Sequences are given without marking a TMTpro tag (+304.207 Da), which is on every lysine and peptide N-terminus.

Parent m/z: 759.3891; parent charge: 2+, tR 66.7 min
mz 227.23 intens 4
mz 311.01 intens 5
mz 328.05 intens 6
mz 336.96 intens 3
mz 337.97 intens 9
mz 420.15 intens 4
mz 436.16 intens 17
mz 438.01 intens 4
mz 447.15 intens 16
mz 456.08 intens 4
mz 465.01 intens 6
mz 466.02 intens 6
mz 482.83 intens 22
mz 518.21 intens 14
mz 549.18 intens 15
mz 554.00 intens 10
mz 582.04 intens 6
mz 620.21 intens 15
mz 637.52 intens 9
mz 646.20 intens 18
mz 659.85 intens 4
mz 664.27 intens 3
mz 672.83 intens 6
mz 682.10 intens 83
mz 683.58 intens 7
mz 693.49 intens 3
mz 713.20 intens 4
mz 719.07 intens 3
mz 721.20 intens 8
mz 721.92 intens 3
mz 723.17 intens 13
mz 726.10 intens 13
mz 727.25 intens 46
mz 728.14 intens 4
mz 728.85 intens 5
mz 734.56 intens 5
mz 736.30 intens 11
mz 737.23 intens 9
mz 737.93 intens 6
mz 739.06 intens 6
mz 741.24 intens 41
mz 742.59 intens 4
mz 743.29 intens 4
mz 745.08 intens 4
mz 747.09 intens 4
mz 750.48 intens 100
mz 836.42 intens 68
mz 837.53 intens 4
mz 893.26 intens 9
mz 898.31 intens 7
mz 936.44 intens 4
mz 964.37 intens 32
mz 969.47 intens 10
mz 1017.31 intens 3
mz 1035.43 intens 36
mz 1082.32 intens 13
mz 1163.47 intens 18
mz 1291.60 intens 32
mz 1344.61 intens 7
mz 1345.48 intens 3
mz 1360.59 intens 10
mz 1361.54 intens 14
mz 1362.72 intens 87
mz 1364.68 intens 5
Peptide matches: {"MLATDGAAQQAH": "secure, 99%"}
Elemental formula: C57[13C]7H105N17[15N]2O21S
Theoretical neutral mass: 1516.7629 Da
Intensity explained: 64%
Source protein: KAT8 regulatory NSL complex subunit 2 (KANSL2, Q9H9L4)
Species: Homo sapiens
Precursor neutral mass: 1516.764 Da
Interpreted peaks: parent-H2O^2 at 750.48, b11 at 1362.72, y7 at 682.10, b5 at 836.42, b8 at 1035.43, b7 at 964.37, b10 at 1291.60, b9 at 1163.47, b1 at 436.16, b2 at 549.18, b3 at 620.21, y11 at 1082.32, y5 at 554.00, y10 at 969.47, b6 at 893.26, y3-NH3 at 337.97, b4 at 721.20, y9 at 898.31, b11-H2O at 1344.61, y4-NH3 at 466.02, y4-H2O at 465.01, y2 at 227.23, a7 at 936.44, b5 13C at 837.53, y3-H2O at 336.96, a4 at 693.49, y7-H2O at 664.27, b8-H2O at 1017.31

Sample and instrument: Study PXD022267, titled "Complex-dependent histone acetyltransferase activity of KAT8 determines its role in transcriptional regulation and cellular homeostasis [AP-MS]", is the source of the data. The sample material stems from Homo sapiens. Conditions of this sample: strain: THP-1; material: cells, anti-FLAG immunoprecipitate; treatment: anti-FLAG pull-down; mixed bait: parental, FLAG-KANSL2, FLAG-KANSL3, FLAG-KAT8. Proteins were digested with trypsin. Measured on Orbitrap Fusion Lumos (CID). Fragment m/z values are accurate only to about 0.5.